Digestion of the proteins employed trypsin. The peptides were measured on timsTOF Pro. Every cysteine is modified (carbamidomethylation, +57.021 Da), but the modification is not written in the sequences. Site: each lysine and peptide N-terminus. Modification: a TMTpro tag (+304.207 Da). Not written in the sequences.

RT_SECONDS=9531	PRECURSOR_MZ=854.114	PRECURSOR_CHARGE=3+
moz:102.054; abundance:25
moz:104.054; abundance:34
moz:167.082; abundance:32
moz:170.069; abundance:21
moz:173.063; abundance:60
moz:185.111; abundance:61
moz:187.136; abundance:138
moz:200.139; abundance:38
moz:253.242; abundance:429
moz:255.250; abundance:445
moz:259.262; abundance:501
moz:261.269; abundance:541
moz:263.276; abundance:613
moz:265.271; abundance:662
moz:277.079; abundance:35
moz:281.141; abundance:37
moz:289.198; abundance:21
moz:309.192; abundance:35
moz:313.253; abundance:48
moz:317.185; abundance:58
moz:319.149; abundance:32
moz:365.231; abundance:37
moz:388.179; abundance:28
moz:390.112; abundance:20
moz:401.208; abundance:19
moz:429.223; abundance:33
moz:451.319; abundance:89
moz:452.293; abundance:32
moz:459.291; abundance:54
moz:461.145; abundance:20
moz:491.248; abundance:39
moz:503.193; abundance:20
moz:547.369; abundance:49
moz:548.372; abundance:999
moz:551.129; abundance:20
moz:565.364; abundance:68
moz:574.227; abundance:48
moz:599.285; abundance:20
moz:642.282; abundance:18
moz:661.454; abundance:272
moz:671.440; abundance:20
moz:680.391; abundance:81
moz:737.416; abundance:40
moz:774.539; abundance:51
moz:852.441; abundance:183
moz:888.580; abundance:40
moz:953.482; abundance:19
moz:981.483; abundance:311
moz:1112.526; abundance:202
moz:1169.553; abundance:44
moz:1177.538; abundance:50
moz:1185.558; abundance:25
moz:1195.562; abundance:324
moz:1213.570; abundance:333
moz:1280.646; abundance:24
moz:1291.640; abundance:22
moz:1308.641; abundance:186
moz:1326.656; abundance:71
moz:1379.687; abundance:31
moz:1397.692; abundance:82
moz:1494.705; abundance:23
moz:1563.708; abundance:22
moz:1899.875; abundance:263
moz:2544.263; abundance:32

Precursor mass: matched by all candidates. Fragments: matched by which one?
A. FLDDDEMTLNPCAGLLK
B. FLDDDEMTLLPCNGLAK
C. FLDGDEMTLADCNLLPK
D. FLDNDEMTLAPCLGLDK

The answer is C, FLDGDEMTLADCNLLPK.

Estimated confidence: 99%
Ions assigned: 451.319 y1 | 548.372 y2 | 661.454 y3 | 774.539 y4 | 888.580 y5 | 565.364 b2 | 680.391 b3 | 737.416 b4 | 852.441 b5 | 981.483 b6 | 1112.526 b7 | 1213.570 b8 | 1326.656 b9 | 1397.692 b10 | 1899.875 b14 | 1195.562 b8-H2O | 1308.641 b9-H2O | 1379.687 b10-H2O | 1494.705 b11-H2O | 953.482 a6 | 461.145 internal ADCN | 503.193 internal DCNL | 102.054 E immonium | 104.054 M immonium